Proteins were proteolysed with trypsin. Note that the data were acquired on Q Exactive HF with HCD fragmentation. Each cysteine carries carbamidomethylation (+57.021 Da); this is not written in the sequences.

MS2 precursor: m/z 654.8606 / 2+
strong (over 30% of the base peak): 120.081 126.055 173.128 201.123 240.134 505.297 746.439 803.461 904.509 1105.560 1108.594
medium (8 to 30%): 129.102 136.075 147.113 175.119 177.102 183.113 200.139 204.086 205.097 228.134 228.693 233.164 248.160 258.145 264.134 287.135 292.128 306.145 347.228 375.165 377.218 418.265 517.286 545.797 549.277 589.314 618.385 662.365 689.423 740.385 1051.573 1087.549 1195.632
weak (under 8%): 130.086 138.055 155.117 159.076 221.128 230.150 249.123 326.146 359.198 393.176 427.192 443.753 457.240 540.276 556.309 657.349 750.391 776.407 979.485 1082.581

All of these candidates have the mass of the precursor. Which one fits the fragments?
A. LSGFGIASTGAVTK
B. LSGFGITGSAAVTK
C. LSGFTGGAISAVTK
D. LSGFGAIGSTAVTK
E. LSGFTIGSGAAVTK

C fits best. The b and y ion matches total 10 for A, 10 for B, 15 for C, 10 for D and 11 for E.

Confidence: 0.99
Fragment matches:
120.081  Imm-F
129.102  y_1-18
130.086  y_1-17
147.113  y_1
159.076  internal TG
173.128  a_2
177.102  internal GF-28
183.113  b_2-18
201.123  b_2
205.097  internal GF
221.128  internal FT-28
230.150  a_3
240.134  b_3-18
248.160  y_2
249.123  internal FT
258.145  b_3
287.135  internal TGGA
292.128  internal SGF
306.145  internal GFT
347.228  y_3
393.176  internal SGFT
418.265  y_4
443.753  y_10-18^2
505.297  y_5
517.286  y_11-18^2
545.797  y_12-18^2
589.314  y_13-18^2
618.385  y_6
689.423  y_7
746.439  y_8
803.461  y_9
904.509  y_10
1051.573  y_11
1108.594  y_12
1195.632  y_13